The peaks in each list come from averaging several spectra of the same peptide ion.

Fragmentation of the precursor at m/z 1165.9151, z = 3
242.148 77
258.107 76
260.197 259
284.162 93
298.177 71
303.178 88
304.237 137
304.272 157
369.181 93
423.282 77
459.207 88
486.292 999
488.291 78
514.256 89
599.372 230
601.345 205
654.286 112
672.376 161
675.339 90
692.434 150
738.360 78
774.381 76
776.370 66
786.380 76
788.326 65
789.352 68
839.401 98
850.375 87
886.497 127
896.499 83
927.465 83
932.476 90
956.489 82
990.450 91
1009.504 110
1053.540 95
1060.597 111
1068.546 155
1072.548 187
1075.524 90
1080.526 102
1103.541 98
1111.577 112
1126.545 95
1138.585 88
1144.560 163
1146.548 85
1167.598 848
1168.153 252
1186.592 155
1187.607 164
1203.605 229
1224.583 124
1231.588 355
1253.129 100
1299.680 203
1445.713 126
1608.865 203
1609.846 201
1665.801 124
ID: ITDEMLM(ox)SASETLAQYSPLVLNGEGMVLPELK
Probability: 50%
Not ruled out: ITDEM(ox)LMSASETLAQYSPLVLNGEGMVLPELK 35%
Localization is not certain.
Organism: Escherichia coli
Peaks accounted for (best match):
y2+: 260.197
internal SPL: 298.177
b4+: 459.207
y4+: 486.292
y5+: 599.372
b7+: 850.375
y8+: 886.497
b9-H2O+: 990.450
y10+: 1072.548
parent-CH4SO+++: 1144.560
y11+: 1186.592
y11+ 13C: 1187.607
y12+: 1299.680
y15+: 1608.865
y15+ 13C: 1609.846

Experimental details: The sample originates from Escherichia coli. Fragmentation was done with HCD.